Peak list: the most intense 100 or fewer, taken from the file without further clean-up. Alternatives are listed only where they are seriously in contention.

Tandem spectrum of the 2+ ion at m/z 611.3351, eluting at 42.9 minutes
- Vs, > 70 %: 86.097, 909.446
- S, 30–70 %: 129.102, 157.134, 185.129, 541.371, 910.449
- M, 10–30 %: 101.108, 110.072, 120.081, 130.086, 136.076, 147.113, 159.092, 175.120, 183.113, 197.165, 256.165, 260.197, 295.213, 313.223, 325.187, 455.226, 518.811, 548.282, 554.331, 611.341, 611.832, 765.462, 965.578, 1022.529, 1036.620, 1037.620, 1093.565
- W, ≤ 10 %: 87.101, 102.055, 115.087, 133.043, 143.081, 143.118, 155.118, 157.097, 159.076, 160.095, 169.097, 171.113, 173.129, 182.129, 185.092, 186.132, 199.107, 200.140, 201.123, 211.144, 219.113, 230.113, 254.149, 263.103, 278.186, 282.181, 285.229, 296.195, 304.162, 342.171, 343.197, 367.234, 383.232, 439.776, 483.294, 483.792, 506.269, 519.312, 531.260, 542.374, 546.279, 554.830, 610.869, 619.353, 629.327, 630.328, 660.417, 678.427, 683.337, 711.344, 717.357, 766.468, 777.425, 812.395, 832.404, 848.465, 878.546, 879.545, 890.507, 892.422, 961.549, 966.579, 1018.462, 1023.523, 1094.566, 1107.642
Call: KALPTYPFER, 99%
Modified residues: none | Formula: C58H88N14O15 | Monoisotopic mass: 1220.6554 Da | Intensity explained: 42% | Bonds covered: 8 of 9
Fragment ions: 86.10 imm. L/I, 87.10 imm. L/I M+1, 101.11 a1, 102.06 imm. E, 120.08 imm. F, 136.08 imm. Y, 171.11 int. PT-CO, 175.12 y1, 182.13 b2-H2O, 183.11 b2-NH3, 199.11 int. PT, 200.14 b2, 211.14 int. LP, 256.17 b5++, 282.18 int. ALP, 285.23 a3, 295.21 b3-H2O, 296.20 b3-NH3, 304.16 y2, 313.22 b3, 455.23 y7++, 531.26 y4-NH3, 548.28 y4, 711.34 y5, 812.40 y6, 892.42 y7-NH3, 909.45 y7, 910.45 y7 M+1, 1022.53 y8, 1093.57 y9, 1094.57 y9 M+1
Probable co-eluting peptide: LAASLSHPAILK, charge 2, m/z 610.87; its peaks: 147.11 y1, 185.13 b2, 260.20 y2, 343.20 b4, 541.37 y5, 678.43 y6, 765.46 y7, 777.43 b8, 848.47 b9, 878.55 y8, 961.55 b10, 965.58 y9, 1036.62 y10

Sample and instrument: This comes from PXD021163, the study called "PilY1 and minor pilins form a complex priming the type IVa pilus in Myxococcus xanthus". Source organism: Myxococcus xanthus DK 1622. Recorded for this sample: strain: DK1622 derivative. Proteins were cut into peptides with trypsin. Instrument for these spectra: Q Exactive.